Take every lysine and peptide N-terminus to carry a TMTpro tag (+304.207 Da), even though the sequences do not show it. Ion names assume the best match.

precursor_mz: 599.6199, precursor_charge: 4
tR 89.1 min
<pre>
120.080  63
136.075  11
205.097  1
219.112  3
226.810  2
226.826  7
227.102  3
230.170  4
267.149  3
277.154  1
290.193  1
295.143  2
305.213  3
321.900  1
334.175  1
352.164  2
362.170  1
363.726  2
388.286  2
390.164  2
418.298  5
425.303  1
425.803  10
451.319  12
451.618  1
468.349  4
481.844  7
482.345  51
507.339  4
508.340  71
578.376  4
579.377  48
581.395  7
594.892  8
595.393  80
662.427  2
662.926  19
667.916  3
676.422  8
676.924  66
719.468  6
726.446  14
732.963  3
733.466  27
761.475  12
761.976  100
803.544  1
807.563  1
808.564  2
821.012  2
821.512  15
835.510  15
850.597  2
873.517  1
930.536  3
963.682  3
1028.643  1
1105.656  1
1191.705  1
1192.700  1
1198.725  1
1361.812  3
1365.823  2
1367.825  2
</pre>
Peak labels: 451.319 y1 | 508.340 y2 | 579.377 y3 | 290.193 y3^2 | 726.446 y4 | 363.726 y4^2 | 873.517 y5 | 930.536 y6 | 418.298 b1 | 850.597 b2 | 425.803 b2^2 | 963.682 b3 | 482.345 b3^2 | 595.393 b5^2 | 676.924 b6^2 | 733.466 b7^2 | 761.976 b8^2 | 835.510 b9^2 | 667.916 b6-H2O^2 | 205.097 internal-GF | 219.112 internal-FA | 227.102 internal-PE | 267.149 internal-FF-CO | 277.154 internal-YL | 295.143 internal-FF | 334.175 internal-YLG | 352.164 internal-GFF | 390.164 internal-PEY | 120.080 F immonium | 136.075 Y immonium | 305.213 intact tag
Top hit: IKLPEYLGFFAGK
Confidence: near certain
Backbone bonds with an ion: 11 of 12
Order not shown by the fragments: P4-E5

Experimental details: Proteins were digested with trypsin. What were the spectra measured on? Orbitrap Fusion Lumos.